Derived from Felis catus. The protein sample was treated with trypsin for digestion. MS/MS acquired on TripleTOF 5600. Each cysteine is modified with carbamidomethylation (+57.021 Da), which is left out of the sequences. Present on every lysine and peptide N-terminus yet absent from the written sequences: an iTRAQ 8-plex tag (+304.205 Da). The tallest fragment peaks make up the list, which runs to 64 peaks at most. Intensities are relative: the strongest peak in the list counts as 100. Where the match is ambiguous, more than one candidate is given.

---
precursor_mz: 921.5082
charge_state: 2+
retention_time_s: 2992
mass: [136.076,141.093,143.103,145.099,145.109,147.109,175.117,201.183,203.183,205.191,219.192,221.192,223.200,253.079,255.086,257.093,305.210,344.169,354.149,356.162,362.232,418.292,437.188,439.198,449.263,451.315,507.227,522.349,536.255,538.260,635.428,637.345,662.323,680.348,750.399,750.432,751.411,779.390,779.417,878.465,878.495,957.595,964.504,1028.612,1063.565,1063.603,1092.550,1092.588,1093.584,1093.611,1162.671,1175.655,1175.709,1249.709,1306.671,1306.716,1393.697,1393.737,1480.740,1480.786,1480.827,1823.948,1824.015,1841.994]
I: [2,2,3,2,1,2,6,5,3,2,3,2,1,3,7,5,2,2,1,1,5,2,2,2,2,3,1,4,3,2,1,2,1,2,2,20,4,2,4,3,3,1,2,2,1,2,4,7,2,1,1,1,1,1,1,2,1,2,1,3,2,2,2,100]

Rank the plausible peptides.
- GSSGSVVVDLLYWR: 0.90

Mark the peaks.
175.117,y1
637.345,y4
750.432,y5
1063.603,y8
1162.671,y9
1249.709,y10
1306.716,y11
1393.737,y12
1480.786,y13
362.232,b1
449.263,b2
680.348,b5
779.417,b6
878.495,b7
1092.588,b9
344.169,y2-NH3
507.227,y3-NH3
136.076,immonium Y
305.210,cleaved tag
1093.584,b9 13C

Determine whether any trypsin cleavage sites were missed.
None were missed.

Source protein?
Reticulon (RTN4, A0ABI7VQU4), residues 181 to 194.

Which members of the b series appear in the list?
b1, b2, b5, b6, b7 and b9.

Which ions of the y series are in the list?
y1, y4, y5, y8, y9, y10, y11, y12 and y13.